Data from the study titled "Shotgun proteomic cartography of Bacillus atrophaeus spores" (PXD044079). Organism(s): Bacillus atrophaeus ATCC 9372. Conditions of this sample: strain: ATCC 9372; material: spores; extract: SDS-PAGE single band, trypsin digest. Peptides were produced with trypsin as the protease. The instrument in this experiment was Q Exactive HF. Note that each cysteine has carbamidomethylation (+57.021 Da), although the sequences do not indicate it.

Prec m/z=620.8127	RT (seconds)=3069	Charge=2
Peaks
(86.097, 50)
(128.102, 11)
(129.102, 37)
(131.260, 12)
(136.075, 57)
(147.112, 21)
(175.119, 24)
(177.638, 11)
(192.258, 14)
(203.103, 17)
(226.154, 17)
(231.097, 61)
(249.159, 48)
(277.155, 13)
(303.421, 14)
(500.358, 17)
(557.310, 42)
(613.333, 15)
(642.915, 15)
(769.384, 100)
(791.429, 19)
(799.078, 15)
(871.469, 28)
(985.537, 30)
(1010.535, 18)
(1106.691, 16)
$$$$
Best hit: TEIQPGDEVPR
Match probability: 0.90
Mods: none; Elemental formula: C52H85N15O20; Monoisotopic mass: 1239.6095 Da; Share of listed intensity explained: 37%; Backbone bonds with an ion: 3 of 10; Measured neutral mass: 1239.611 Da; Order taken from the database: T1-E2, I3-Q4, P5-P10
Labelled peaks: 86.097 = imm(L/I), 175.119 = y1, 203.103 = a2, 231.097 = b2, 769.384 = y7, 1010.535 = y9